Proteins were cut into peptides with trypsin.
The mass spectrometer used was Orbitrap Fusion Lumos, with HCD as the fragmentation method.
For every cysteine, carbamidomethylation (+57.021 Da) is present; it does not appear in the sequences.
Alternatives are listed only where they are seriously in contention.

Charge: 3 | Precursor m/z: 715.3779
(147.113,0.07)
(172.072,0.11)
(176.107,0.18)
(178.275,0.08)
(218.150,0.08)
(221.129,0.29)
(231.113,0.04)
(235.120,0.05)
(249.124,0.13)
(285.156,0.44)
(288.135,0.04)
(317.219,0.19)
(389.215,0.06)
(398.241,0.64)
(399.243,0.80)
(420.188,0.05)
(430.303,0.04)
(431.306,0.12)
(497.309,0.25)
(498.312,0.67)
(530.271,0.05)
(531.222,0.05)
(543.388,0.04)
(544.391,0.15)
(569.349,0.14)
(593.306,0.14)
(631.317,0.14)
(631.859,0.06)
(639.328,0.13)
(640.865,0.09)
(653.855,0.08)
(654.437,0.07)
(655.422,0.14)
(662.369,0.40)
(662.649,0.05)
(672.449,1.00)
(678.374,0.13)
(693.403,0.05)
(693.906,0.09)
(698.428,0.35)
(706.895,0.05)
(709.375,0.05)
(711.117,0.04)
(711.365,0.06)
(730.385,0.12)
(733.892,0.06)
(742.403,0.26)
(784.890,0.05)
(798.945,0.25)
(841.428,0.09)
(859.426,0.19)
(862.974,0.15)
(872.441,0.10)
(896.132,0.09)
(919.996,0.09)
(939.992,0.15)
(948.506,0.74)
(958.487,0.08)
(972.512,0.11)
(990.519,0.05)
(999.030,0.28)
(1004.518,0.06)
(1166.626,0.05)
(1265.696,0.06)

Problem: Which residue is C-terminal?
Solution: K = lysine.

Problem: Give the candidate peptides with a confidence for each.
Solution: FTGNQIQNRIIEVNQNQK (confident)

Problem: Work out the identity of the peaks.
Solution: 147.113 = y1, 389.215 = y3, 631.317 = y5, 730.385 = y6, 859.426 = y7, 972.512 = y8, 678.374 = y11++, 742.403 = y12++, 798.945 = y13++, 862.974 = y14++, 919.996 = y15++, 948.506 = y16++, 999.030 = y17++, 249.124 = b2, 420.188 = b4, 530.271 = b9++, 733.892 = y12-NH3++, 939.992 = y16-NH3++, 231.113 = b2-H2O, 288.135 = b3-H2O, 531.222 = b5-NH3, 221.129 = a2, 709.375 = prec-H2O+++

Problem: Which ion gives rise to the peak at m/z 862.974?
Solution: m/z 862.974 is labelled y14++, which refers to the last 14 residues (QIQNRIIEVNQNQK), charge 2+.

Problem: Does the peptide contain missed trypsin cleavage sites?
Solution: The sequence shows 1: after R9.

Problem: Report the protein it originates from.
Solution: Transcription intermediary factor 1-alpha (TRIM24, O15164, Homo sapiens), residues 286 to 303.

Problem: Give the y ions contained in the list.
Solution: y1, y3, y5, y6, y7, y8, y11, y12, y13, y14, y15, y16 and y17.